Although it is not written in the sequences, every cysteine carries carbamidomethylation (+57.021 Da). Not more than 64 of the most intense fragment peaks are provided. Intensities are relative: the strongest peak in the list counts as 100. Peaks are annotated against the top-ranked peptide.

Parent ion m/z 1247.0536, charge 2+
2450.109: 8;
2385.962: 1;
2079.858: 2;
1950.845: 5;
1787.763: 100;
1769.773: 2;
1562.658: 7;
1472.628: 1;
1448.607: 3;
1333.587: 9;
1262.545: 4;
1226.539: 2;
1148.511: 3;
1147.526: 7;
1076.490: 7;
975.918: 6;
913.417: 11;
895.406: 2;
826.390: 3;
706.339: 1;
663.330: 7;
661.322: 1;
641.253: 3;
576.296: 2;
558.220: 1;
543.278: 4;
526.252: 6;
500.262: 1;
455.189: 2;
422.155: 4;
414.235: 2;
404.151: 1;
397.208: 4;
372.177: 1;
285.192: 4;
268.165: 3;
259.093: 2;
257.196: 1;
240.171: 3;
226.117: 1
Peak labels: 576.296 is y5, 663.330 is y6 +S, 826.390 is y7 +Y, 913.417 is y8 +S, 1076.490 is y9 +Y, 1147.526 is y10 +A, 1262.545 is y11 +D, 1333.587 is y12 +A, 1448.607 is y13 +D, 1562.658 is y14 +N, 1787.763 is y16 +PQ, 1950.845 is y17 +Y, 975.918 is y17++, 2079.858 is y18 +E, 285.192 is b2 +K[Carbamyl]L, 414.235 is b3 +E, 543.278 is b4 +E, 706.339 is b5 +Y, 895.406 is y8-H2O, 1769.773 is y16-H2O, 268.165 is b2-NH3, 397.208 is b3-NH3, 526.252 is b4-NH3, 257.196 is a2, 226.117 is int PQ, 259.093 is int EE, 372.177 is int LEE, 422.155 is int EEY, 455.189 is int PQND, 641.253 is int PQNDAD
Peptide: K[Carbamyl]LEEYPQNDADAYSYSGALCR
Confidence: 50%
Could also be: [Carbamyl]-KLEEYPQNDADAYSYSGALCR - 40%
Too few site-determining ions to place the modification firmly.

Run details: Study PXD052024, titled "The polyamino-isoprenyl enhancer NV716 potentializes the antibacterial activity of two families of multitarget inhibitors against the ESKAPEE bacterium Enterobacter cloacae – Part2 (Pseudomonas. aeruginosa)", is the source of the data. Origin (species): Pseudomonas aeruginosa BWHPSA046. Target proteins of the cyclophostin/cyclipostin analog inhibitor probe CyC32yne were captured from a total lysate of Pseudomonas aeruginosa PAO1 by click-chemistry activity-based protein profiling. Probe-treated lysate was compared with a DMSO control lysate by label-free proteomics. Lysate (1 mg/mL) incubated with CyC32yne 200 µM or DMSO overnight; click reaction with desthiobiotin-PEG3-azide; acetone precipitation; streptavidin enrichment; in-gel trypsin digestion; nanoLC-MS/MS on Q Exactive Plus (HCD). Recorded for this sample: strain: PAO1; material: total cell lysate; extract: streptavidin enrichment of desthiobiotin-clicked proteins. Protein digestion was performed with trypsin. Recorded on Q Exactive Plus. Peaks come from MaxQuant's processed lists, in which most multiply charged fragments are given as 1+.